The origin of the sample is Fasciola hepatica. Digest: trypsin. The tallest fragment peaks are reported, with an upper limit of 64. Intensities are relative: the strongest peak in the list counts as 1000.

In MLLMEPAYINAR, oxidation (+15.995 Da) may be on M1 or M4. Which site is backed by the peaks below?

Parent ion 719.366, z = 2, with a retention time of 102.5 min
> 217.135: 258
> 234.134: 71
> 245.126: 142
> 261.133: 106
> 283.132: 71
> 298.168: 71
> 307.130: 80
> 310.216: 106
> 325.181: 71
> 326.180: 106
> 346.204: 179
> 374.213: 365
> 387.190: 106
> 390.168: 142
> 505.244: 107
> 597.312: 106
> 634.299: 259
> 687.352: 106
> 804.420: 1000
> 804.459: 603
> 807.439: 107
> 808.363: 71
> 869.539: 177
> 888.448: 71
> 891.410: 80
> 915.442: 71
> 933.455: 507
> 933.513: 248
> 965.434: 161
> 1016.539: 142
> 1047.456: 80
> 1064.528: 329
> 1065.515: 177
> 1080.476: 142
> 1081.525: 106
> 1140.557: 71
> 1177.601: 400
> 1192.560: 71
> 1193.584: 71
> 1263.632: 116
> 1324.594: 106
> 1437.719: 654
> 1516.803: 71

It sits on M1: M[Oxidation]LLMEPAYINAR. M1 fits b3 at 374.213, y9 at 1064.528 and y10 at 1177.601; the alternative, M4, fails to.

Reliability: confident
Fragment matches:
mz,ion
804.420,y7
1064.528,y9
1177.601,y10
374.213,b3
505.244,b4
634.299,b5
965.434,b8
1192.560,b10
1263.632,b11
1437.719,prec